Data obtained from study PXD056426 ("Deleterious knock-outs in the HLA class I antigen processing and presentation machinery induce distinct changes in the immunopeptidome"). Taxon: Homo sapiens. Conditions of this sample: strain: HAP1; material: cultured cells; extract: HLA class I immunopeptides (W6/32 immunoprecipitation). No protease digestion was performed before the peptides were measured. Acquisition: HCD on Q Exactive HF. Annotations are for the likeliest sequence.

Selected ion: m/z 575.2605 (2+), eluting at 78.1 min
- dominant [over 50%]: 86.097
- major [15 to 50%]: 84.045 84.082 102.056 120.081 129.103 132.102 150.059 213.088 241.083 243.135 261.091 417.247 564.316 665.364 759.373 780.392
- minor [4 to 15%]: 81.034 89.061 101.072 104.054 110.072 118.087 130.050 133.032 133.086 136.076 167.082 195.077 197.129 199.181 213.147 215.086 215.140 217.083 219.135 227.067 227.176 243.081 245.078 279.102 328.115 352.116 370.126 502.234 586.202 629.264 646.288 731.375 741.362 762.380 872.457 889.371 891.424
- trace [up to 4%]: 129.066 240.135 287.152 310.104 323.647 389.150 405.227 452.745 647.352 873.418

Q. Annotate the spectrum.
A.
* 132.102 = y1 +L
* 417.247 = y3 +RE
* 564.316 = y4 +F
* 665.364 = y5 +T
* 780.392 = y6 +D
* 241.083 = b2 +(pyro)-QE
* 370.126 = b3 +E
* 586.202 = b5 +DT
* 889.371 = b7 +FR
* 243.135 = y2-H2O
* 647.352 = y5-H2O
* 762.380 = y6-H2O
* 891.424 = y7-H2O
* 352.116 = b3-H2O
* 84.045 = a1
* 213.088 = a2
* 217.083 = int. DT
* 227.067 = int. ED-H2O
* 245.078 = int. ED
* 405.227 = int. TFR
* 86.097 = Imm-L/I
* 101.072 = Imm-Q
* 102.056 = Imm-E
* 120.081 = Imm-F

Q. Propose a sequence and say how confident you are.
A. (pyro)-QEEDTFREL
How sure: secure, 99%

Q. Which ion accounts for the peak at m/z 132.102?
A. m/z 132.102 is due to y1, that is, the last residue (L), charge 1+.

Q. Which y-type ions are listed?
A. y1, y3, y4, y5 and y6.

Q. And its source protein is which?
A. ATPase family AAA domain-containing protein 2 (ATAD2, Q6PL18), residues 981 to 989.